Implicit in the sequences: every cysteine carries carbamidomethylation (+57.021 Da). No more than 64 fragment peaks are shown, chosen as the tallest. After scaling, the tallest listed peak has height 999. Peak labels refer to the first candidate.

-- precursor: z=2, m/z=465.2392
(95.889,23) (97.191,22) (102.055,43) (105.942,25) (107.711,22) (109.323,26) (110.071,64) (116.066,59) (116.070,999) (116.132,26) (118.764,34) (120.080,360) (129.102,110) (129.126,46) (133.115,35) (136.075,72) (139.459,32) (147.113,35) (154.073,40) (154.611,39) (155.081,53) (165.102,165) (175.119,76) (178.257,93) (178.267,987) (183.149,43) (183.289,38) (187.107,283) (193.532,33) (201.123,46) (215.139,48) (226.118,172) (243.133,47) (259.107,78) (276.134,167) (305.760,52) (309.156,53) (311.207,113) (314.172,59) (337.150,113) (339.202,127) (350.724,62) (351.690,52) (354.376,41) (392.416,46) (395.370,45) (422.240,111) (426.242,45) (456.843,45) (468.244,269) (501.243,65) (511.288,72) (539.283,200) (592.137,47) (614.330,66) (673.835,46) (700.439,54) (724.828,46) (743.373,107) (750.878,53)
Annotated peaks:
mz,ion
116.070,y(1)
187.107,y(2)
276.134,b(2)
501.243,b(5)
614.330,b(6)
743.373,b(7)
539.283,y(6)-H2O
259.107,b(2)-NH3
226.118,internal-PGA
314.172,internal-ALE
339.202,internal-PGAL
468.244,internal-PGALE
102.055,imm(E)
120.080,imm(F)
Top candidate: FQPGALEAP (prob. 0.98)
Chemical formula: C43H64N10O13
Matched intensity: 47%
Cleavages seen: 5 of 8
Protein: Mitogen-activated protein kinase (MAPK3, A0A096NHR1)
Residues: 371-379
Precursor neutral mass: 928.464 Da
Order not shown by the fragments: F1-Q2, P3-A5

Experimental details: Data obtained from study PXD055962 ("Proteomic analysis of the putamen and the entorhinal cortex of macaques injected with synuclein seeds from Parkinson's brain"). Baboons were injected in the striatum with small or large alpha-synuclein proteopathic seeds purified from Parkinson's disease brains to study prion-like spreading in primates. Proteomics of the putamen (local) and entorhinal cortex (distant) was performed to assess temporal and spatial responses to seed injection. enzyme=trypsin. Data were collected with HCD fragmentation on Orbitrap Fusion Lumos.